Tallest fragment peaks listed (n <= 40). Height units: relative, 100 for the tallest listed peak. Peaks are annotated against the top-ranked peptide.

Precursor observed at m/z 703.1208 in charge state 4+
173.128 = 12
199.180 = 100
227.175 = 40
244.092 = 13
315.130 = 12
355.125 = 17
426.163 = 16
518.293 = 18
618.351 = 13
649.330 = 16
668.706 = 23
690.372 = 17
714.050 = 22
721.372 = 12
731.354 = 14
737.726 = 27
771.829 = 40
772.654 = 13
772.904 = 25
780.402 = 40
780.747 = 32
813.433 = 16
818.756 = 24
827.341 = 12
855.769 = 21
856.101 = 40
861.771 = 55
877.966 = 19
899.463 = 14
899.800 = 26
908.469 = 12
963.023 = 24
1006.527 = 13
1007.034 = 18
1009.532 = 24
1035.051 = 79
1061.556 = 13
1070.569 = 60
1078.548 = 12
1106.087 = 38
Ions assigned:
518.293	y5
1009.532	y9
618.351	y11^2
877.966	y15^2
963.023	y17^2
1035.051	y19^2
690.372	y19^3
1070.569	y20^2
714.050	y20^3
1106.087	y21^2
737.726	y21^3
818.756	y24^3
861.771	y25^3
899.463	y26^3
227.175	b2
1061.556	y20-H2O^2
721.372	b15-H2O^2
1007.034	b20-NH3^2
199.180	a2
244.092	int. DGA
315.130	int. DGAA
899.800	y26^3 iso1
Proposed sequence: ILEDGAAAGSGLFEKDIITKFDGQSVK
Confidence: almost certain, 99%
Next best: none
Modified residues: none; Chemical formula: C125H201N31O42; Explained intensity: 64%; Bonds covered: 11 of 26; Protein match: Trypsin (CLOSTASPAR_01013, C0CVL0); Location: 389-415; Precursor neutral mass: 2808.454 Da; Residues the ladder does not order: D4-A6, G9-S10, G11-L12, F13-D16, T19-D22, G23-K27

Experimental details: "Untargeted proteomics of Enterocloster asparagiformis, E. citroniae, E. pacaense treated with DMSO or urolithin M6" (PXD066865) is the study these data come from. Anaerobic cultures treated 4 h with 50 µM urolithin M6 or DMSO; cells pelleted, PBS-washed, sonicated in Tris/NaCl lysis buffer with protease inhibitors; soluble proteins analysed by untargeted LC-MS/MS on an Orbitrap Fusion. The sample: material: cell lysate; treatment: vehicle (DMSO); time: 4 h. For digestion, trypsin was used. The experiment used Orbitrap Fusion as its mass spectrometer.